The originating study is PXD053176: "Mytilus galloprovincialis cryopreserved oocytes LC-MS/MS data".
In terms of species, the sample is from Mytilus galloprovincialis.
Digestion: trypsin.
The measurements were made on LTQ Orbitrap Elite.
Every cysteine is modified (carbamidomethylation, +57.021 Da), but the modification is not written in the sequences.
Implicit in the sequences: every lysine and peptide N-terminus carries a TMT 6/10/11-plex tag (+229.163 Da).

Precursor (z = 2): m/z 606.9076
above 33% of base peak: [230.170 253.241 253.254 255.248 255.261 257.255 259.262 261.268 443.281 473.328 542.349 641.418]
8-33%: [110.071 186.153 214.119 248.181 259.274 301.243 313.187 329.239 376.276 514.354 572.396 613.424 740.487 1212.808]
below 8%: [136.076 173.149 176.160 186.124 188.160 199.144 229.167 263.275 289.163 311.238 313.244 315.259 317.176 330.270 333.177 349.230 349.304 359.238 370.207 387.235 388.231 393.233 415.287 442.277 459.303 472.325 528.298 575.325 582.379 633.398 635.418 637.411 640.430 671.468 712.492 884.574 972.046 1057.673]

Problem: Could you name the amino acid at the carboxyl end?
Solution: The residue is lysine (K).

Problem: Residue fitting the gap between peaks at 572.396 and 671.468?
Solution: The gap equals 99.072 and corresponds to valine (V), which has a residue mass of 99.068.

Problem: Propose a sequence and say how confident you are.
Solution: VNVVVPK
Estimated confidence: confident, 99%

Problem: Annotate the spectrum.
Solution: 376.276 (y1), 473.328 (y2), 572.396 (y3), 671.468 (y4), 884.574 (y6), 329.239 (b1), 443.281 (b2), 542.349 (b3), 641.418 (b4), 740.487 (b5), 301.243 (a1), 415.287 (a2), 514.354 (a3), 613.424 (a4), 712.492 (a5), 1212.808 (p), 313.187 (internal NVV), 230.170 (whole tag)